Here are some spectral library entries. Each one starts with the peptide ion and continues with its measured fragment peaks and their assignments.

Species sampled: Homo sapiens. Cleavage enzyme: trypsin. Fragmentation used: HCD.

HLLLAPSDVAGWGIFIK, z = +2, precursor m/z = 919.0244
147.1129	8	y1+
159.1125	11	?
175.1188	3	?
178.1336	6	?
183.1494	10	?
187.1069	6	?
211.1443	10	?
223.1551	44	a2+
227.1028	6	?
227.1746	3	internal LL
251.1245	3	?
251.1499	84	b2+
260.1965	7	y2+
273.1596	4	?
282.1805	10	internal LAP
284.1597	8	?
322.1871	8	?
327.1312	4	?
333.1877	6	?
344.1547	4	?
346.2232	36	b3-H2O+
364.2332	30	b3+
407.2666	8	y3+
420.2185	8	?
435.2715	15	?
445.2433	6	?
449.3205	6	a4+
450.2711	8	?
477.3181	26	b4+
520.3590	16	a5+
532.2267	41	?
548.2777	6	?
548.3542	46	b5+
560.2289	7	?
577.3730	11	y5+
588.7692	4	?
592.3107	10	?
613.3308	7	?
631.3362	3	?
705.3983	16	?
760.4041	4	?
818.4830	10	?
820.4703	10	y7+
837.3495	16	?
891.5018	6	y8+
901.4743	7	?
910.0153	3	parent-H2O++
966.3923	7	?
1063.4465	100	?
1074.5895	3	b11+
1176.5262	8	?
1177.5305	8	?
1207.5730	3	?
1289.6886	65	y12+
1291.7371	15	?
1360.7178	29	y13+
1377.7029	6	?
1378.7412	3	?
1392.6078	9	?
1393.5895	4	?
1473.8021	17	y14+
1474.8140	17	y14+ 13C
1475.7992	3	?
1586.8931	28	y15+
Match probability: 0.99

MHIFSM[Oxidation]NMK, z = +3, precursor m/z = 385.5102
110.0663	2	?
110.0722	21	Imm-H
120.0814	88	Imm-F
125.0698	2	?
129.1027	32	y1-H2O+
130.0868	21	y1-NH3+
147.1132	27	y1+
153.0667	7	?
155.5742	3	?
159.7514	3	?
166.0614	5	?
170.0931	7	?
171.1500	3	?
187.1445	22	?
218.0960	9	?
221.1041	6	?
223.1555	13	?
227.1345	6	?
235.0744	3	internal SM[Oxidation]
251.1360	21	?
251.1552	5	?
251.7560	3	?
252.0812	18	?
269.1074	100	b2+
278.1534	22	y2+
285.1020	4	?
285.6467	3	?
293.1614	8	?
314.8279	7	?
315.1583	4	?
320.4951	3	?
327.1668	6	?
334.1891	4	?
342.5035	4	?
358.1786	4	?
358.5049	4	?
364.1765	4	b3-H2O+
364.5125	8	?
367.1584	4	?
375.1707	19	y3-NH3+
382.1913	78	b3+
392.1988	39	y3+
393.1959	5	?
458.2004	4	?
462.2406	4	?
475.2336	8	y4-CH4SO+
527.2308	21	?
529.2576	8	b4+
539.2343	8	y4+
544.2532	5	?
562.2653	18	y5-CH4SO+
598.2850	15	b5-H2O+
608.2538	7	y5-H2O+
610.2625	5	?
616.2918	5	b5+
626.2653	23	y5+
665.4219	4	?
Match probability: 0.99

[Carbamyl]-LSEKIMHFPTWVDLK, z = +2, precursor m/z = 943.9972
130.0866	10	y1-NH3+
147.1126	22	y1+
159.0916	20	Imm-W
201.1233	7	?
240.1338	7	?
260.1963	50	y2+
312.1545	8	?
347.1915	8	?
375.2233	29	y3+
432.2599	8	?
458.2612	9	internal SEKI
460.2538	7	?
474.2928	12	y4+
484.2415	10	b4-NH3+
501.2668	17	b4+
571.3447	11	?
597.3214	8	b5-NH3+
599.2844	11	internal PTWVD
614.3506	7	b5+
642.2476	7	?
660.3734	8	y5+
701.4285	8	?
744.4330	24	?
746.3478	7	?
755.3304	8	?
770.4125	8	?
787.4459	21	?
792.8953	7	?
793.3950	9	?
822.4297	6	y13++
834.4467	7	?
835.4286	8	?
839.4440	15	?
850.3958	8	?
858.4714	53	y7+
865.4239	7	b7-NH3+
881.1033	9	?
882.4491	9	b7+
883.4233	7	?
884.3907	9	?
913.4603	9	?
913.9815	7	?
921.4290	13	?
922.4931	71	?
922.9927	100	?
935.4821	23	parent-NH3++
986.5121	23	?
998.4195	10	?
1005.5405	33	y8+
1012.4896	16	b8-NH3+
1014.4577	7	?
1029.5120	15	b8+
1030.5297	9	?
1060.5161	9	?
1061.0203	12	?
1097.4648	13	?
1127.5288	9	?
1142.6029	29	y9+
1144.5891	9	?
1188.5912	7	?
1273.6355	32	y10+
1386.7037	15	?
1584.7787	14	?
1628.8175	9	?
Match probability: 0.95